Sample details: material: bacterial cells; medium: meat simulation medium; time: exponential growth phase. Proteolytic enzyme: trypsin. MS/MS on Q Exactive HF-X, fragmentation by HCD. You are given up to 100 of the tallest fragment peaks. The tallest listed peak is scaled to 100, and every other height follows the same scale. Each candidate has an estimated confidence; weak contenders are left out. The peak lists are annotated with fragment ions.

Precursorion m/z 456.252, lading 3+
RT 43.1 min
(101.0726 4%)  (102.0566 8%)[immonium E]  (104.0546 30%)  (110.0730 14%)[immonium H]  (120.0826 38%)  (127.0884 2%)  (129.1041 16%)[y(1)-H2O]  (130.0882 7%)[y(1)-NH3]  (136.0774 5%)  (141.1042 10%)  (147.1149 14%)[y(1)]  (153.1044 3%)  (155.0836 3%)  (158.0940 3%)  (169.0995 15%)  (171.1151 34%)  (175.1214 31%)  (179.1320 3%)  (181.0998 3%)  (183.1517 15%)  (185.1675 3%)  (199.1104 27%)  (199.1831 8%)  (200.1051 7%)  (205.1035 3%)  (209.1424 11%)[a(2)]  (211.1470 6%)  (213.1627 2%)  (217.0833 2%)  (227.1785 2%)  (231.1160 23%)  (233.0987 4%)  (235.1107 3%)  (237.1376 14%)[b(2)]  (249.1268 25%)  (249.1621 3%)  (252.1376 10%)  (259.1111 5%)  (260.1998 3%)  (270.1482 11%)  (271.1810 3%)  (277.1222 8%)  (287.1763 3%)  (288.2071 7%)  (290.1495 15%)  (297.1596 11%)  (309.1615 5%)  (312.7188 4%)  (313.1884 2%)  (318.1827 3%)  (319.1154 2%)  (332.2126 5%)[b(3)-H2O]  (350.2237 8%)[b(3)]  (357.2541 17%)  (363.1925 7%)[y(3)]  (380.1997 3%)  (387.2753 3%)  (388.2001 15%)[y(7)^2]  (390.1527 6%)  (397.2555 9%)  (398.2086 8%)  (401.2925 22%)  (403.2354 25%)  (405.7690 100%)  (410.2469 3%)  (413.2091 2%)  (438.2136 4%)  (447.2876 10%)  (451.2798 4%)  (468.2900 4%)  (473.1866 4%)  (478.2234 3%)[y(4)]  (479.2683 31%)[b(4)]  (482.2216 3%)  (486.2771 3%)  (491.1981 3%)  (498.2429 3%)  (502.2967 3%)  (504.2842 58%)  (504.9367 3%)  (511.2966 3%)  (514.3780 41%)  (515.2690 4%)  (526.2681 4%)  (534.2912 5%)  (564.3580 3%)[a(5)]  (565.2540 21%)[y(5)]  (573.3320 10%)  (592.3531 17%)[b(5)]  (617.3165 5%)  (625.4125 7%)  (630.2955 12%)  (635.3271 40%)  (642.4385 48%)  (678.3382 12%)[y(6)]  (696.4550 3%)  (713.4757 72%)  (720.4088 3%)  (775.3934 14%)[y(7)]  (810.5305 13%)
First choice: HVIEIPLSDSEK
Conf.: 99%
Share of listed intensity explained: 18%
Cleavages seen: 9 of 11
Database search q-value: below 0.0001
Organism: Carnobacterium divergens
Order taken from the database: H1-V2, S10-E11
Looks chimeric with: TPAQIILR (2+, m/z 456.29): 175.12 = y(1) | 199.11 = b(2) | 270.15 = b(3) | 288.21 = y(2) | 398.21 = b(4) | 401.29 = y(3) | 511.30 = b(5) | 514.38 = y(4) | 642.44 = y(5) | 713.48 = y(6) | 810.53 = y(7)